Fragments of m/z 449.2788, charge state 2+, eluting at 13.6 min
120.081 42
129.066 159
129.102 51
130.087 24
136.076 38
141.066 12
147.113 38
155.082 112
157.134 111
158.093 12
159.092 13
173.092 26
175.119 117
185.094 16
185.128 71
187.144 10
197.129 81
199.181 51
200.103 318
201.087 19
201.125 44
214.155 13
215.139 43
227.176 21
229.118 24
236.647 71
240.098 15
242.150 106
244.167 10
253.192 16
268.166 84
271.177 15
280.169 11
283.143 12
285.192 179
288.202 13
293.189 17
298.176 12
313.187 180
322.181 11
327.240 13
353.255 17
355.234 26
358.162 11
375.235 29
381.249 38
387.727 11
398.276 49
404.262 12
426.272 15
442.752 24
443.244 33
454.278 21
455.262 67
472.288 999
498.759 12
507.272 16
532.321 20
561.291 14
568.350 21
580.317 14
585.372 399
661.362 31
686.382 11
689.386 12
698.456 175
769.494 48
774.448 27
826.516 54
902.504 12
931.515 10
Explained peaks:
- y1 +R, 175.119
- y2 +I, 288.202
- y3 +S, 375.235
- y4 +P, 472.288
- y4^2+, 236.647
- y5 +L, 585.372
- y5^2+, 293.189
- y6 +L, 698.456
- y7 +A, 769.494
- y8 +G, 826.516
- b2 +AG, 129.066
- b3 +A, 200.103
- b4 +L, 313.187
- b5 +L, 426.272
- y1-17, 158.093
- y2-17, 271.177
- y4-18, 454.278
- y4-17, 455.262
- y5-17, 568.350
- a4, 285.192
- a5, 398.276
- int. AL-28, 157.134
- int. AL, 185.128
- int. LL-28, 199.181
- int. SI, 201.125
- int. LL, 227.176
- int. GAL, 242.150
- int. LPS, 298.176
- int. GALL, 355.234
Sequence: AGALLPSIR
Estimated probability: 99%
Modified residues: none; Theoretical neutral mass: 896.5444 Da; Precursor mass error: -1.5 ppm; Matched intensity: 76%; Cleavages seen: 8 of 8; Order not fixed by the main ion series: none

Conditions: The sample: strain: H9c2. The sample was digested using trypsin. Fragmentation was done with HCD.